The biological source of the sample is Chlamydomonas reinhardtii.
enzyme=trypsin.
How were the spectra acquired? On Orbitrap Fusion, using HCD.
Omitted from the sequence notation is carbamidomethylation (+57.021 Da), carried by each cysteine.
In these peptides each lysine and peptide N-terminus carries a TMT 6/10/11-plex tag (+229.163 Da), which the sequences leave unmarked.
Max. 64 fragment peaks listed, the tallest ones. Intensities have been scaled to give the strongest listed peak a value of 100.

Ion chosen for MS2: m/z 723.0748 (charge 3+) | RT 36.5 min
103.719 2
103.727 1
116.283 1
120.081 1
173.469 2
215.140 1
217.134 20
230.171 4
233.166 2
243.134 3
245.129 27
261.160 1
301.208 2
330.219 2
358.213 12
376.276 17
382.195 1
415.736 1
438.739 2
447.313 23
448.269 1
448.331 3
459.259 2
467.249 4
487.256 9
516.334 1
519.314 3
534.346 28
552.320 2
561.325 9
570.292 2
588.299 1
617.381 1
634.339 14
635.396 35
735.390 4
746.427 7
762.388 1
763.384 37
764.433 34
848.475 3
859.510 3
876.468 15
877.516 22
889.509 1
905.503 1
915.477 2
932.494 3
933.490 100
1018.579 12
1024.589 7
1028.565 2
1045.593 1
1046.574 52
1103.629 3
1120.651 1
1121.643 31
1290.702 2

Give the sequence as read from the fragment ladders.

Taking the precursor at m/z 723.0748 with its charge of 3+, we get a neutral mass of 2166.203 Da.

From a start of water plus a proton (19.018), the y ions read from the C-terminal end:
y1 376.276: +357.258 = K(+229.16)
y2 447.313: +71.037 = A
y3 534.346: +87.033 = S
y4 635.396: +101.050 = T
y5 764.433: +129.037 = E
y6 877.516: +113.083 = L/I
y7 1024.589: +147.073 = F
y8 1121.643: +97.054 = P
Going from the last y ion to the whole peptide (MH+): 1045.57 = a gap of unknown composition

Here is the b series, read from the N-terminus and starting from a proton (1.007):
b1 301.208: +300.201 = A with the terminal +229.16
b3 519.314: +218.106 = a gap that fits A + F (order open)
b4 634.339: +115.025 = D
b5 763.384: +129.045 = E
b6 876.468: +113.084 = L/I
b7 933.490: +57.022 = G
b8 1046.574: +113.084 = L/I
b10 1290.702: +244.128 = a gap that fits F + P, or L/I + M (order open)

These steps get as far as A[218.106 Da]DELGLPFLETSAK, leaving the gaps open. Any L could be I.

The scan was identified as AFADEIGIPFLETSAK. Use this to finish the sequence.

218.106 = FA (calculated 218.106)
The whole peptide comes to 2166.198 Da, against 2166.203 measured.

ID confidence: almost certain
Annotation: 120.081 imm. F, 215.140 int EI-CO, 217.134 int PF-CO, 230.171 whole tag, 233.166 int FL-CO, 243.134 int EI, 245.129 int PF, 261.160 int FL, 301.208 b1, 358.213 int IPF, 376.276 y1, 447.313 y2, 487.256 int PFLE, 516.334 y3-H2O, 519.314 b3, 534.346 y3, 552.320 y8-H2O 2+, 561.325 y8 2+, 617.381 y4-H2O, 634.339 b4, 635.396 y4, 735.390 a5, 746.427 y5-H2O, 763.384 b5, 764.433 y5, 848.475 a6, 859.510 y6-H2O, 876.468 b6, 877.516 y6, 915.477 b7-H2O, 933.490 b7, 1018.579 a8, 1024.589 y7, 1028.565 b8-H2O, 1046.574 b8, 1103.629 y8-H2O, 1121.643 y8, 1290.702 b10